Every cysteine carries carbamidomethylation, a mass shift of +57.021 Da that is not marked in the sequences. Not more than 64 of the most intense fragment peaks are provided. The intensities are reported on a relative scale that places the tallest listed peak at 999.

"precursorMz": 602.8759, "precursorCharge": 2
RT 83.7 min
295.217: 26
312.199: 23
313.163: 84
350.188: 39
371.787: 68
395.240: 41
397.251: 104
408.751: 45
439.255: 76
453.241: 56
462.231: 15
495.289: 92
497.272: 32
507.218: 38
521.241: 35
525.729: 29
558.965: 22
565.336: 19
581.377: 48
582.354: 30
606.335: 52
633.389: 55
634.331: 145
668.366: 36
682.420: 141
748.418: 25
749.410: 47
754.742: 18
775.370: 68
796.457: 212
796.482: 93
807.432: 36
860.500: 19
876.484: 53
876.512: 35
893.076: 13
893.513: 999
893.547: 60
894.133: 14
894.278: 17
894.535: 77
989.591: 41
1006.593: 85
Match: VVINFKKTQK
Match confidence: about even
Neutral mass: 1203.737 Da
Assigned peaks:
m/z 495.289: y8-NH3++
m/z 876.484: y7-NH3
m/z 893.513: y7
m/z 989.591: y8-NH3
m/z 1006.593: y8

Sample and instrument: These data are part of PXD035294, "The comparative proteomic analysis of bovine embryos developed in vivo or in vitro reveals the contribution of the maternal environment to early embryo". The material is from Bos taurus. Experimental condition: material: pool of 4 embryos; time: 8-12 cell stage. The digesting enzyme was trypsin. MS used: timsTOF.